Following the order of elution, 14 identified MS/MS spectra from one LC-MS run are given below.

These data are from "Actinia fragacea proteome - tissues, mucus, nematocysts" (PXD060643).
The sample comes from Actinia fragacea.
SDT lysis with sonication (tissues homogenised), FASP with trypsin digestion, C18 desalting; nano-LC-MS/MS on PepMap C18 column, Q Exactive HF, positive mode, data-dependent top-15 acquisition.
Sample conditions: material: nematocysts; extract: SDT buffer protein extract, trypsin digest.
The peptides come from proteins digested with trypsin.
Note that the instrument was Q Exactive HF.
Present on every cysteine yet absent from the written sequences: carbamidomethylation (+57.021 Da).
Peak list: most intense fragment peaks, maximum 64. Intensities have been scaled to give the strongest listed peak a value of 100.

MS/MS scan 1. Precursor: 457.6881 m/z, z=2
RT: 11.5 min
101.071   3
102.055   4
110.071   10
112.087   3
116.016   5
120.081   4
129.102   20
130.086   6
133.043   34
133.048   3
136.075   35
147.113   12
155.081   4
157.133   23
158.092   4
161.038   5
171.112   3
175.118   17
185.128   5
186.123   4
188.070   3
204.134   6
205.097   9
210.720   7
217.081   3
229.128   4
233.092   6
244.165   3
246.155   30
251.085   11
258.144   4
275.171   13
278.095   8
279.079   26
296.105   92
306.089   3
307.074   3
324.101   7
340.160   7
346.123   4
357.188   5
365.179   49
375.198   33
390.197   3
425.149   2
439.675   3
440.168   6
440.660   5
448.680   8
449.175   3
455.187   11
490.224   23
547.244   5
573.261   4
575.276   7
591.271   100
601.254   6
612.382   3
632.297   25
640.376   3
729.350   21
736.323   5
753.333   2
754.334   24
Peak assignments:
y1 +R 175.12
y2 +A 246.16
y3 +E 375.20
y4 +D 490.22
y5 +T 591.27
y6 +Y 754.33
b2 +CY 324.10
b3 +T 425.15
y1-NH3 158.09
y2-NH3 229.13
y3-H2O 357.19
y5-H2O 573.26
y6-H2O 736.32
b2-H2O 306.09
a1 133.04
a2 296.11
prec-H2O²⁺ 448.68
prec-NH3²⁺ 449.18
internal TD 217.08
internal TDE 346.12
Imm-E 102.06
Imm-R-NH3 112.09
Imm-Y 136.08
Top candidate: CYTDEAR
Estimated confidence: 0.99
Close rivals: nothing close
Calculated monoisotopic mass: 913.3600 Da
Error: +1.8 ppm
Intensity explained: 55%
Source protein: Uncharacterized protein ZK643.6-like (LOC116300132, A0A6P8I9R6)
Precursor neutral mass: 913.362 Da

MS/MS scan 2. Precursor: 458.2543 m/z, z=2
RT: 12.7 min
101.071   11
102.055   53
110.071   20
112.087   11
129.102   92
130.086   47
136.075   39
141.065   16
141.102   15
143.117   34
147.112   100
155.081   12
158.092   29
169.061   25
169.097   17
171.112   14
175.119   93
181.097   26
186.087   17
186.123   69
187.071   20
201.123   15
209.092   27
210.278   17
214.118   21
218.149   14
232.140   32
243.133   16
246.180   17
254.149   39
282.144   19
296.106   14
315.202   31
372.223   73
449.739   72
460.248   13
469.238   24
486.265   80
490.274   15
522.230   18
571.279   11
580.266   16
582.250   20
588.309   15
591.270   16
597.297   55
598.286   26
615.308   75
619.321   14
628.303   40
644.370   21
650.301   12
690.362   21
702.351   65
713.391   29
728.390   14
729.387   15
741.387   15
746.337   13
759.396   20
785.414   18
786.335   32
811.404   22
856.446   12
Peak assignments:
y1 +R 175.12
y6 644.37
y7 +D 759.40
b5 571.28
b6 +G 628.30
b7 +I 741.39
y1-NH3 158.09
a7 713.39
prec-NH3²⁺ 449.74
Imm-E 102.06
Imm-R-NH3 112.09
Top candidate: RDEVAGIR
Estimated confidence: 0.90
Close rivals: nothing close
Calculated monoisotopic mass: 914.4934 Da
Error: +0.7 ppm
Intensity explained: 21%
Source protein: Microtubule-associated proteins 1A/1B light chain 3C-like (LOC116306263, A0A6P8IY99)
Precursor neutral mass: 914.494 Da
Likely interfering peptide: EGLENGPAK/2 at m/z 457.73, with y1 147.11, b2 187.07, y2 218.15, y3 315.20, y4 372.22, y5 486.27, y6 615.31, y7 728.39, y8 785.41

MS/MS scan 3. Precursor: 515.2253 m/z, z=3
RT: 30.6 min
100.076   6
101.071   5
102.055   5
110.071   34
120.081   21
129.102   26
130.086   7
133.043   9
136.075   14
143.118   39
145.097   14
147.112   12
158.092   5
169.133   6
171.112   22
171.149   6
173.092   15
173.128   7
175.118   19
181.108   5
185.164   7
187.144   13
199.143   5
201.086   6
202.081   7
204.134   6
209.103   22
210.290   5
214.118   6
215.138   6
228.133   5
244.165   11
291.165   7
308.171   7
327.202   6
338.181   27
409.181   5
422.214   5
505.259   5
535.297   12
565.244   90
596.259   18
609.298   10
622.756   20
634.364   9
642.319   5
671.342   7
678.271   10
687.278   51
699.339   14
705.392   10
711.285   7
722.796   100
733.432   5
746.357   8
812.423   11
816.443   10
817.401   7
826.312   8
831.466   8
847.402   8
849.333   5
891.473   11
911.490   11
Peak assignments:
y1 +R 175.12
y4 +CNF 596.26
y5 +D 711.29
y6 +D 826.31
y8²⁺ +FR 565.24
y9²⁺ +D 622.76
y10²⁺ +E 687.28
y11²⁺ +A 722.80
b2 +VA 171.11
y1-NH3 158.09
y10-H2O²⁺ 678.27
a2 143.12
internal AE-CO 173.09
internal AE 201.09
Imm-E 102.06
Imm-F 120.08
Imm-C(cam) 133.04
Top candidate: VAEDFRDDCNFR
Estimated confidence: 0.99
Close rivals: nothing close
Calculated monoisotopic mass: 1542.6521 Da
Error: +1.2 ppm
Intensity explained: 50%
Source protein: Endoplasmic reticulum resident protein 44-like (LOC116306711, A0A6P8IZQ9)
Precursor neutral mass: 1542.654 Da

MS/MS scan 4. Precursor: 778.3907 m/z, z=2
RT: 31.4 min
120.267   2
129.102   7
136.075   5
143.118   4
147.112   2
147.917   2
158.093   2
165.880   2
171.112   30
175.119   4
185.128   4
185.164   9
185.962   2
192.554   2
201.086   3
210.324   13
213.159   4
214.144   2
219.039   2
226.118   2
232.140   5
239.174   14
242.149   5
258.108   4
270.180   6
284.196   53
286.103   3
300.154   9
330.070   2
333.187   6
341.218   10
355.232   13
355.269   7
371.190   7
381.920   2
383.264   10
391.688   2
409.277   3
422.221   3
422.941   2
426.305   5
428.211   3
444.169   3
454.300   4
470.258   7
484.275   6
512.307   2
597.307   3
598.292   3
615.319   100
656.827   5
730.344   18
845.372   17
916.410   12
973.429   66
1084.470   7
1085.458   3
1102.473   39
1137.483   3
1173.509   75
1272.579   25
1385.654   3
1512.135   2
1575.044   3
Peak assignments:
y1 +R 175.12
y2 +G 232.14
y3 +T 333.19
y6 +PNA 615.32
y7 +D 730.34
y8 +D 845.37
y9 +A 916.41
y10 +G 973.43
y11 +E 1102.47
y12 +A 1173.51
y13 +V 1272.58
y14 +I 1385.65
b2 +VA 171.11
b3 +I 284.20
b4 +V 383.26
b5 +A 454.30
y1-NH3 158.09
y6-H2O 597.31
y6-NH3 598.29
y11-H2O 1084.47
a2 143.12
a4 355.27
a5 426.31
internal AI 185.13
internal IV-CO 185.16
internal AE 201.09
internal IV 213.16
internal AEG 258.11
internal VAE 300.15
internal AIVA 355.23
Top candidate: VAIVAEGADDPNATGR
Estimated confidence: 0.99
Close rivals: nothing close
Calculated monoisotopic mass: 1554.7638 Da
Error: +2.0 ppm
Intensity explained: 79%
Source protein: Catenin alpha-2-like (LOC116299831, A0A6P8IB19)
Precursor neutral mass: 1554.767 Da

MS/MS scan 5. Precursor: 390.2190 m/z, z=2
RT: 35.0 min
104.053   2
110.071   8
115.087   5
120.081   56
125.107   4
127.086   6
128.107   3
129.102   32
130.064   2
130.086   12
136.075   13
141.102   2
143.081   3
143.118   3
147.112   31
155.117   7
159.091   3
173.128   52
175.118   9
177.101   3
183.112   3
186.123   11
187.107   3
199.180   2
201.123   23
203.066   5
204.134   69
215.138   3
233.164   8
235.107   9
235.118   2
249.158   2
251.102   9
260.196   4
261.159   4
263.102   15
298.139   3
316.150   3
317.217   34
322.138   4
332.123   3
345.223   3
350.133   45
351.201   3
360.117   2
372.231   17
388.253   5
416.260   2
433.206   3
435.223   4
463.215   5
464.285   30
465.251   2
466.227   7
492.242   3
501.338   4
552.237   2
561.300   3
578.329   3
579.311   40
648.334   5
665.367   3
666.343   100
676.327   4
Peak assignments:
y1 +K 147.11
y2 +G 204.13
y3 +L 317.22
y4 +F 464.29
y5 +D 579.31
y6 +S 666.34
b2 +LS 201.12
b3 +D 316.15
b4 +F 463.22
y1-H2O 129.10
y1-NH3 130.09
y2-H2O 186.12
y2-NH3 187.11
y5-H2O 561.30
y6-H2O 648.33
b2-H2O 183.11
b3-H2O 298.14
a2 173.13
a4 435.22
internal SD 203.07
internal FL-CO 233.16
internal DF-CO 235.11
internal FL 261.16
internal DF 263.10
internal SDF-H2O 332.12
internal SDF 350.13
internal DFLG 433.21
Imm-F 120.08
Top candidate: LSDFLGK
Estimated confidence: 0.99
Close rivals: nothing close
Calculated monoisotopic mass: 778.4225 Da
Error: +1.2 ppm
Intensity explained: 79%
Source protein: thioredoxin-dependent peroxiredoxin (LOC116302337, A0A6P8IL11)
Precursor neutral mass: 778.423 Da

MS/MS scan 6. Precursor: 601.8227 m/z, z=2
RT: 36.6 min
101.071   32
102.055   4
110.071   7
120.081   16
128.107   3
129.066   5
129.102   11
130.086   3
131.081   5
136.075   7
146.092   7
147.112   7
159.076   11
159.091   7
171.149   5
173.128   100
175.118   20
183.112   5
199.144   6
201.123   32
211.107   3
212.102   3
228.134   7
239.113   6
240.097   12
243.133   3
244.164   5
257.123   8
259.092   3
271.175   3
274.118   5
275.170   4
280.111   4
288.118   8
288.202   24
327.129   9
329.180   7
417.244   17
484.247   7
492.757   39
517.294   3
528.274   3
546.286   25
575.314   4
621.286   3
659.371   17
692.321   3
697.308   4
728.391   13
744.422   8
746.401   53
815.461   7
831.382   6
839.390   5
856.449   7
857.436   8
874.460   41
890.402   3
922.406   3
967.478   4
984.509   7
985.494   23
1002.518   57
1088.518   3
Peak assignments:
y1 +R 175.12
y2 +I 288.20
y3 +E 417.24
y4 +E 546.29
y5 +L 659.37
y6 +S 746.40
y7 +Q 874.46
y8 +Q 1002.52
b2 +TV 201.12
b3 +Q 329.18
y2-NH3 271.18
y4-H2O 528.27
y6-H2O 728.39
y7-H2O 856.45
y7-NH3 857.44
y8-H2O 984.51
y8-NH3 985.49
y8-H2O²⁺ 492.76
b2-H2O 183.11
a2 173.13
internal VQ 228.13
internal LE 243.13
internal QQ 257.12
internal EE 259.09
Imm-Q 101.07
Imm-E 102.06
Top candidate: TVQQSLEEIR
Estimated confidence: 0.99
Close rivals: nothing close
Calculated monoisotopic mass: 1201.6303 Da
Error: +0.5 ppm
Intensity explained: 71%
Source protein: Aminopeptidase (LOC116307796, A0A6P8J852)
Precursor neutral mass: 1201.631 Da

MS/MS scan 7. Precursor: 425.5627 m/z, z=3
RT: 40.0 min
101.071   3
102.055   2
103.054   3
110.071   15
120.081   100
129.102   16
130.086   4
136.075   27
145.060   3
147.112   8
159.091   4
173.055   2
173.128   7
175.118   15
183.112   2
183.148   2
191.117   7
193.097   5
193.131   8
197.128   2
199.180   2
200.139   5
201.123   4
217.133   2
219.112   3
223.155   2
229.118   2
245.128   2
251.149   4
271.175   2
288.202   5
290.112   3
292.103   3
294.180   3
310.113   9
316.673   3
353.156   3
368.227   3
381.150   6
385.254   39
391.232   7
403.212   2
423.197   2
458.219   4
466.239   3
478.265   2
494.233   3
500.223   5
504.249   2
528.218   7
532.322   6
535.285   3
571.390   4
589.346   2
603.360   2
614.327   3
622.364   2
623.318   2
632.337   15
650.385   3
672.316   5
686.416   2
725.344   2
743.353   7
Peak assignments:
y1 +R 175.12
y2 +L 288.20
y3 +P 385.25
y3²⁺ 193.13
y4 +F 532.32
y5 +A 603.36
b2 +DG 173.06
b6 672.32
b7 +A 743.35
y2-NH3 271.18
y3-NH3 368.23
b7-H2O 725.34
a2 145.06
internal AF-CO 191.12
internal FP-CO 217.13
internal AF 219.11
internal FP 245.13
internal KEEA 458.22
Imm-E 102.06
Imm-F 120.08
Top candidate: DGIKEEAFPLR
Estimated confidence: 0.99
Close rivals: nothing close
Calculated monoisotopic mass: 1273.6667 Da
Error: -0.3 ppm
Intensity explained: 51%
Source protein: Proteasome subunit beta (LOC116289169, A0A6P8H9Q8)
Precursor neutral mass: 1273.666 Da

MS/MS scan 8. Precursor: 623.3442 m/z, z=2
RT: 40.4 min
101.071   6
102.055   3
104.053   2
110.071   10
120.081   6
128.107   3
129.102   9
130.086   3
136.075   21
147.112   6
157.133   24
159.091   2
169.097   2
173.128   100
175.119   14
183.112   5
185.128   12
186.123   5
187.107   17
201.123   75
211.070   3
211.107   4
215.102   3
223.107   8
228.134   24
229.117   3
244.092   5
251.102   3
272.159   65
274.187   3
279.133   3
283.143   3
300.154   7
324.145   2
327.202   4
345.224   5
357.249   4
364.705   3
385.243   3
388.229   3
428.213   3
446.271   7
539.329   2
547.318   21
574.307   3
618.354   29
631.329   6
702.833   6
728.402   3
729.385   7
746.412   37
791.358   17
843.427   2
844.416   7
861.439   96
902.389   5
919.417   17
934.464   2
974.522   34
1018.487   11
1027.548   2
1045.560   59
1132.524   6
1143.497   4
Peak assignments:
y1 +R 175.12
y3 +GL 345.22
y4 +T 446.27
y5 +T 547.32
y6 +A 618.35
y7 +Q 746.41
y8 +D 861.44
y9 +I 974.52
y10 +A 1045.56
b2 +SI 201.12
b3 +A 272.16
b4 +I 385.24
y7-H2O 728.40
y7-NH3 729.39
y7-H2O²⁺ 364.71
y8-H2O 843.43
y8-NH3 844.42
y10-H2O 1027.55
b2-H2O 183.11
a2 173.13
a4 357.25
internal IA-CO 157.13
internal IA 185.13
internal ID 229.12
internal DQ 244.09
internal AID 300.15
internal AIDQ 428.21
Imm-Q 101.07
Top candidate: SIAIDQATTGLR
Estimated confidence: 0.99
Close rivals: nothing close
Calculated monoisotopic mass: 1244.6725 Da
Error: +1.1 ppm
Intensity explained: 73%
Source protein: Uncharacterized protein LOC116307005 (LOC116307005, A0A6P8J4T9)
Precursor neutral mass: 1244.674 Da

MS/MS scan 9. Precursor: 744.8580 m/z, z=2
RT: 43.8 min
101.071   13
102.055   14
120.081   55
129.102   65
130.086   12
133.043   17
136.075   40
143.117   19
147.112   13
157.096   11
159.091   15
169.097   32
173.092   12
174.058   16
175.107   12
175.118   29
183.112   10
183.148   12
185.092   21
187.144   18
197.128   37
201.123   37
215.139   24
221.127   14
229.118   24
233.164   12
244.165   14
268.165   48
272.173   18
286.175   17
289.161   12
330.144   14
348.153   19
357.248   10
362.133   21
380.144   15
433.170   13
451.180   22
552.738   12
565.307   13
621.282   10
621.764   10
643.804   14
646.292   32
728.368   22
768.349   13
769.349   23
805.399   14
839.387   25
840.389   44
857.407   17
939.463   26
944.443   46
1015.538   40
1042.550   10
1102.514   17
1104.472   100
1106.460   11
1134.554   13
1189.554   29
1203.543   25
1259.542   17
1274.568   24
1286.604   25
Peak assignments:
y1 +R 175.12
y3 +GG 289.16
y5 +YI 565.31
y6 +Y 728.37
y7 +E 857.41
y8 +S 944.44
y9 +C 1104.47
y9²⁺ 552.74
y10 +V 1203.54
y11 +A 1274.57
b2 +IT 215.14
b3 +A 286.18
y7-NH3 840.39
b2-H2O 197.13
b3-H2O 268.17
a2 187.14
internal SEY-H2O 362.13
internal SEY 380.14
Imm-E 102.06
Imm-C(cam) 133.04
Imm-Y 136.08
Top candidate: ITAVCSEYYIGGR
Estimated confidence: 0.99
Close rivals: nothing close
Calculated monoisotopic mass: 1487.7079 Da
Error: -4.3 ppm
Intensity explained: 41%
Source protein: Ras GTPase-activating protein 1-like (LOC116304855, A0A6P8IWU2)
Precursor neutral mass: 1487.701 Da

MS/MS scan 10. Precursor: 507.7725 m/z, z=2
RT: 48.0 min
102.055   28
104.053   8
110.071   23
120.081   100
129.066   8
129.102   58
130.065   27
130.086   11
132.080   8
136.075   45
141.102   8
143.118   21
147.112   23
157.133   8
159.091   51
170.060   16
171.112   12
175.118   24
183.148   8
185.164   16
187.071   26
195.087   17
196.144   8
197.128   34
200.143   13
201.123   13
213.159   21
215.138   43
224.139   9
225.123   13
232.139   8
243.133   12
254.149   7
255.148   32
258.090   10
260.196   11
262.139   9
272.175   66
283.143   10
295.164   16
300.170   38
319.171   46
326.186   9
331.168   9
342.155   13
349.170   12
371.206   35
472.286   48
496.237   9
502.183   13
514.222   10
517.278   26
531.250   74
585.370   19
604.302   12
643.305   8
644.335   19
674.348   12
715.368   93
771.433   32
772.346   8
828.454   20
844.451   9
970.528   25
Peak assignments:
y1 +R 175.12
y2 +G 232.14
y3 +S 319.17
y5 +PD 531.25
y6 +I 644.34
y7 +A 715.37
y8 +L 828.45
b2 +WL 300.17
b3 +A 371.21
y5-NH3 514.22
a2 272.18
Imm-W 159.09
Top candidate: WLAIPDSGR
Estimated confidence: 0.99
Close rivals: nothing close
Calculated monoisotopic mass: 1013.5294 Da
Error: +1.0 ppm
Intensity explained: 33%
Source protein: Enoyl-CoA delta isomerase 1, mitochondrial (LOC116291457, A0A6P8HPA0)
Precursor neutral mass: 1013.530 Da
Likely interfering peptide: EIEFFSDK/2 at m/z 507.74, with y1 147.11, b2 243.13, y2 262.14, y3 349.17, y4 496.24, y5 643.31, y6 772.35

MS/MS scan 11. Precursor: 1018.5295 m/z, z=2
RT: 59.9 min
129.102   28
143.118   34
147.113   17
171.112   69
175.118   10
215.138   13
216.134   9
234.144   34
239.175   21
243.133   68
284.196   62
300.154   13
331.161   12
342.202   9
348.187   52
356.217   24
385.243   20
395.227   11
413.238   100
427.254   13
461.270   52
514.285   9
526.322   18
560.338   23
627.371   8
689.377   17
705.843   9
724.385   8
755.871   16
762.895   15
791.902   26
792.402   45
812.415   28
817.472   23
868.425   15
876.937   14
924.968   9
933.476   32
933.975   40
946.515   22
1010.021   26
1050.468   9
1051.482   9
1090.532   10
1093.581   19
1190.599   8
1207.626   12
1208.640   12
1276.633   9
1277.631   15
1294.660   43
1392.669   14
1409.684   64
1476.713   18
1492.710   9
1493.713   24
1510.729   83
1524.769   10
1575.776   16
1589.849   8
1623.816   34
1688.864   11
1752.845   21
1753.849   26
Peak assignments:
y1 +K 147.11
y2 +S 234.14
y3 +N 348.19
y4 +L 461.27
y5 +V 560.34
y6 +E 689.38
y7 +K 817.47
y8 +E 946.52
y9 +F 1093.58
y10 +N 1207.63
y11 +S 1294.66
y12 +D 1409.68
y13 +T 1510.73
y13²⁺ 755.87
y14 +L 1623.82
y14²⁺ 812.42
y15 +E 1752.85
y15²⁺ 876.94
y16²⁺ +I 933.48
b2 +AV 171.11
b3 +I 284.20
b4 +E 413.24
b5 +L 526.32
b6 +T 627.37
b10 1090.53
b13 +EKE 1476.71
b14 +V 1575.78
b15 +L 1688.86
y1-H2O 129.10
y2-H2O 216.13
y3-NH3 331.16
y10-NH3 1190.60
y11-NH3 1277.63
y12-NH3 1392.67
y13-H2O 1492.71
y13-NH3 1493.71
y15-NH3²⁺ 868.43
y16-NH3²⁺ 924.97
b4-H2O 395.23
b7-H2O 724.39
a2 143.12
a4 385.24
prec-NH3²⁺ 1010.02
internal LT 215.14
internal IE 243.13
internal VIE 342.20
internal IEL 356.22
y16²⁺ 13C 933.98
y10 13C 1208.64
y15 13C 1753.85
Top candidate: AVIELTDSNFEKEVLNSK
Estimated confidence: 0.99
Close rivals: nothing close
Calculated monoisotopic mass: 2035.0474 Da
Error: -1.4 ppm
Intensity explained: 87%
Source protein: protein disulfide-isomerase (LOC116298807, A0A6P8I3T1)
Precursor neutral mass: 2035.044 Da

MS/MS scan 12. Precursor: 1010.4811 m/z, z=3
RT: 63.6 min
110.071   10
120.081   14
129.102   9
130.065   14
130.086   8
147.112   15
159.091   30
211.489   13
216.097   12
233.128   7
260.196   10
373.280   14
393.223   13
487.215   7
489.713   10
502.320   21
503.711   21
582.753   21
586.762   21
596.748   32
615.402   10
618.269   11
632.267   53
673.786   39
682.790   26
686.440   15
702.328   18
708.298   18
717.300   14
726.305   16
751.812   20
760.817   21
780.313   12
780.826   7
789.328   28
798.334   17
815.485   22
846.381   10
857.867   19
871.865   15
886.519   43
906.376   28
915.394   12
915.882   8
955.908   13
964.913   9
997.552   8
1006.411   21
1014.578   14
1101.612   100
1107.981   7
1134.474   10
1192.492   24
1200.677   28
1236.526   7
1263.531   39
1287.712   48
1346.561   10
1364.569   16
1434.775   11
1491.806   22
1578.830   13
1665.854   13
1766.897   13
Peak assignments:
y1 +K 147.11
y2 +I 260.20
y3 +L 373.28
y4 +E 502.32
y5 +L 615.40
y6 +A 686.44
y7 +E 815.49
y8 +A 886.52
y9 +Q 1014.58
y10 +S 1101.61
y11 +V 1200.68
y12 +S 1287.71
y13 +F 1434.78
y14 +G 1491.81
y15 +S 1578.83
y16 +S 1665.85
y17 +T 1766.90
b4 393.22
b7 +GHD 702.33
b9 +GS 846.38
b10 +C 1006.41
b10²⁺ 503.71
b11 +W 1192.49
b11²⁺ 596.75
b12 +A 1263.53
b12²⁺ 632.27
b13 +T 1364.57
b13²⁺ 682.79
b14²⁺ +S 726.31
b16²⁺ +SG 798.33
b17²⁺ +F 871.87
b19²⁺ +SV 964.91
b22²⁺ +SQA 1107.98
y1-H2O 129.10
y1-NH3 130.09
y9-NH3 997.55
b13-H2O 1346.56
b13-H2O²⁺ 673.79
b14-H2O²⁺ 717.30
b15-H2O²⁺ 760.82
b16-H2O²⁺ 789.33
b18-H2O²⁺ 906.38
b19-H2O²⁺ 955.91
internal SQ 216.10
Imm-H 110.07
Imm-F 120.08
Imm-W 159.09
Top candidate: AAIHGHDGSCWATSSGFSVSQAEALELIK
Estimated confidence: 0.99
Close rivals: nothing close
Calculated monoisotopic mass: 3028.4349 Da
Error: -4.4 ppm
Intensity explained: 82%
Source protein: Profilin (LOC116300304, A0A6P8IC35)
Precursor neutral mass: 3028.421 Da

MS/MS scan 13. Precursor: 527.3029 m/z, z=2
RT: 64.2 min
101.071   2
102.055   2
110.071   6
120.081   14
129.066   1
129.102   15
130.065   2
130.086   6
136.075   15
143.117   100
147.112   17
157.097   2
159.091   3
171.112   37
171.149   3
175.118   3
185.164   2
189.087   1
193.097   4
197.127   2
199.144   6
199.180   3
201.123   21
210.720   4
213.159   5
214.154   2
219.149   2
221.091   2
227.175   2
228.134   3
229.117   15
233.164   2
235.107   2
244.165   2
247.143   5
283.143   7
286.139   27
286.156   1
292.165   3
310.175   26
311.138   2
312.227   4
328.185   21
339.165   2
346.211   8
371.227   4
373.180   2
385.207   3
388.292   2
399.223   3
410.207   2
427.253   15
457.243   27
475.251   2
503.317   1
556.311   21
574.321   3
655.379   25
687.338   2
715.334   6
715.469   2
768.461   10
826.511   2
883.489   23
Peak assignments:
y1 +K 147.11
y2 +Y 310.18
y3 +F 457.24
y4 +V 556.31
y5 +V 655.38
y6 +I 768.46
y7 +D 883.49
b2 +GL 171.11
b3 +D 286.14
b4 +I 399.22
y1-H2O 129.10
y1-NH3 130.09
y2-H2O 292.17
a2 143.12
a4 371.23
internal VV-CO 171.15
internal IV-CO 185.16
internal VV 199.14
internal LD-CO 201.12
internal IV 213.16
internal VF-CO 219.15
internal LD 229.12
internal VF 247.14
internal FY-CO 283.14
internal FY 311.14
internal IVV 312.23
internal DIV 328.19
internal VVF 346.21
internal VFY 410.21
internal DIVV 427.25
Imm-F 120.08
Imm-Y 136.08
Top candidate: GLDIVVFYK
Estimated confidence: 0.99
Close rivals: nothing close
Calculated monoisotopic mass: 1052.5906 Da
Error: +0.6 ppm
Intensity explained: 87%
Source protein: Uncharacterized protein LOC116296055 (LOC116296055, A0A6P8HU03)
Precursor neutral mass: 1052.591 Da

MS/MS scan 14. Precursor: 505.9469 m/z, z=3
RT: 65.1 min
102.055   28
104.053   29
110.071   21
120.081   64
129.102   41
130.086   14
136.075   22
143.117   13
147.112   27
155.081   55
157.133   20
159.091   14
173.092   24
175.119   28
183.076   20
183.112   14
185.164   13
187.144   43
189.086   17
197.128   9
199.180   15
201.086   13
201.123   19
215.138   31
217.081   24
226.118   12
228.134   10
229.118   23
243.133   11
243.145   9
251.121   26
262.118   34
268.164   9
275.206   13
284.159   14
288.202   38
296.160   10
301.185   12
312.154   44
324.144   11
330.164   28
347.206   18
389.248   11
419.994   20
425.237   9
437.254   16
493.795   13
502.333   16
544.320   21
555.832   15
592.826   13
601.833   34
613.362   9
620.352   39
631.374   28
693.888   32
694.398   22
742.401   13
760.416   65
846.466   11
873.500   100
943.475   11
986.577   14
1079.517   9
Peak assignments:
y1 +K 147.11
y2 +K 275.21
y3 +N 389.25
y4 +L 502.33
y5 +E 631.37
y6 +E 760.42
y7 +L 873.50
y7²⁺ 437.25
y8 +I 986.58
y8²⁺ 493.80
y9²⁺ +T 544.32
y10²⁺ +D 601.83
y12²⁺ +AL 693.89
b2 +EA 201.09
y1-H2O 129.10
y1-NH3 130.09
y5-H2O 613.36
y6-H2O 742.40
y10-H2O²⁺ 592.83
b2-H2O 183.08
b3-H2O 296.16
a1 102.06
a2 173.09
internal LDT-H2O 312.15
internal LDT 330.16
Top candidate: EALDTILEELNKK
Estimated confidence: 0.99
Close rivals: nothing close
Calculated monoisotopic mass: 1514.8192 Da
Error: -0.2 ppm
Intensity explained: 44%
Source protein: Vacuolar protein-sorting-associated protein 25 (LOC116294673, A0A6P8HZS5)
Precursor neutral mass: 1514.819 Da